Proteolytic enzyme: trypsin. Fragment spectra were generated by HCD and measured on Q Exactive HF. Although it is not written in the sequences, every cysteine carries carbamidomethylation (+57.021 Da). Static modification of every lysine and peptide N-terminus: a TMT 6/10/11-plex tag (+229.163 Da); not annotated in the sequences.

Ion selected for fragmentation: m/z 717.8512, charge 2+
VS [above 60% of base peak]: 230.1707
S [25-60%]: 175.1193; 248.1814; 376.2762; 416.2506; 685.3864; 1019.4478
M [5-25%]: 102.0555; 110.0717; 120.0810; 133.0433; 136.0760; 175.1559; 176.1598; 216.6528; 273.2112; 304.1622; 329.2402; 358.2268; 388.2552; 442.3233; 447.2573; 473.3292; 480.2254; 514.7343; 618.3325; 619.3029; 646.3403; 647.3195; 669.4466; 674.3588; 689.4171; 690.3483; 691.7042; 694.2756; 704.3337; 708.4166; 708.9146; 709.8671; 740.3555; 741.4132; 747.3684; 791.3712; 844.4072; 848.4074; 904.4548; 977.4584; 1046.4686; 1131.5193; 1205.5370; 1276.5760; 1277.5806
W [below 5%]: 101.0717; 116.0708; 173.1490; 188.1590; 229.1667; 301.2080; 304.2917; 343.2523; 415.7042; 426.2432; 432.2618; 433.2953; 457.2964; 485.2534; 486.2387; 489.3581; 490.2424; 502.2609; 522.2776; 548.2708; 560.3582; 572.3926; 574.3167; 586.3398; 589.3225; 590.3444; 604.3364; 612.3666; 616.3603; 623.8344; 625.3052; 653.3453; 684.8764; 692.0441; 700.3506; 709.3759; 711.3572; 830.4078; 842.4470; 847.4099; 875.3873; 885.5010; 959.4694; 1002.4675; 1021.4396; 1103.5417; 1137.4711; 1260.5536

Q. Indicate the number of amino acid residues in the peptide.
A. Residue count: 9.

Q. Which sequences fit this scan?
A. WPVETCEER - very high

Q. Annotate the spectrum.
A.
- 102.06: Imm-E
- 133.04: Imm-C(cam)
- 175.12: y1
- 230.17: whole tag
- 304.16: y2
- 388.26: a1
- 416.25: b1
- 612.37: b3
- 694.28: y5
- 741.41: b4
- 842.45: b5
- 1019.45: y8
- 1103.54: a7
- 1131.52: b7
- 1260.55: b8